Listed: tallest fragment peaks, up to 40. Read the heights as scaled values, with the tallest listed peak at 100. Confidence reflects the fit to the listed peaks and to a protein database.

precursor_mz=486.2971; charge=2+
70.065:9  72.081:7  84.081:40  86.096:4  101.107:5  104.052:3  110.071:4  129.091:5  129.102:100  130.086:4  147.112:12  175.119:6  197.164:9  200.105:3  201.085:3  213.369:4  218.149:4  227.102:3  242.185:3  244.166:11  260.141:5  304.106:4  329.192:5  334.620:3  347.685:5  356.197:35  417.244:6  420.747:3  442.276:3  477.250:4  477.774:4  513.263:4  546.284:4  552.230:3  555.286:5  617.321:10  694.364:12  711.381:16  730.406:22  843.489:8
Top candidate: KILAEAQAK, near certain
Theoretical neutral mass: 970.5811 Da
Precursor error: -1.5 ppm
Neutral mass: 970.580 Da
Assignments: 84.081 is imm(K-NH3); 86.096 is imm(L/I); 101.107 is a1+; 129.102 is y1-H2O+; 130.086 is y1-NH3+; 147.112 is y1+; 218.149 is y2+; 242.185 is b2+; 417.244 is y4+; 546.284 is y5+; 617.321 is y6+; 730.406 is y7+; 843.489 is y8+

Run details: In terms of species, the sample is from Maribacter sp. MAR_2009_72. Sample details: strain: MAR_2009_72 (DSM 29384); material: cells; medium: HaHa_100V with 0.3 g/L casamino acids; treatment: galactose; dose: 2 g/L; time: harvest at OD600 0.25. The digesting enzyme was trypsin. Acquisition details: instrument Q Exactive HF, fragmentation HCD.